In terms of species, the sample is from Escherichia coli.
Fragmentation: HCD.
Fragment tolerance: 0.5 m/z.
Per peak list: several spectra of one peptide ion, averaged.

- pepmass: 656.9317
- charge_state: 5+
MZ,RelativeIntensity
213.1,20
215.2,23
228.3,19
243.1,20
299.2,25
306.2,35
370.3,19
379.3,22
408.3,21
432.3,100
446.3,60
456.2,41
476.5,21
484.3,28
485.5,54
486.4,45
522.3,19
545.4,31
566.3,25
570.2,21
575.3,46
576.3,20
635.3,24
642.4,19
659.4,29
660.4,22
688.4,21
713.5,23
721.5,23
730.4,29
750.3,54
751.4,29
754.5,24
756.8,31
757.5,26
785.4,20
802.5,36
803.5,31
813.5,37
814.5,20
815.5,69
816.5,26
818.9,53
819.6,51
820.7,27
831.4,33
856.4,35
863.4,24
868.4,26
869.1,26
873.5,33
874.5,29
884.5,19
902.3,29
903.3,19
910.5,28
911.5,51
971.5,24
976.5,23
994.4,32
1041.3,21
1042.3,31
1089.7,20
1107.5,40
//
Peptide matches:
* NALATIAQAQEESLGDNKPADDLLNLEGVDR [high, 90%]
Protein: Transcription termination/antitermination protein NusA (nusA, P0AFF6); Position in protein: 412-442
Identified fragments: y4 446.3, y5 575.3, y7 802.5, b6-H2O 566.3, b3 299.2, y27³⁺ 971.5, b19²⁺ 976.5, y6 688.4, y5+i 576.3, y7-NH3 785.4, b4 370.3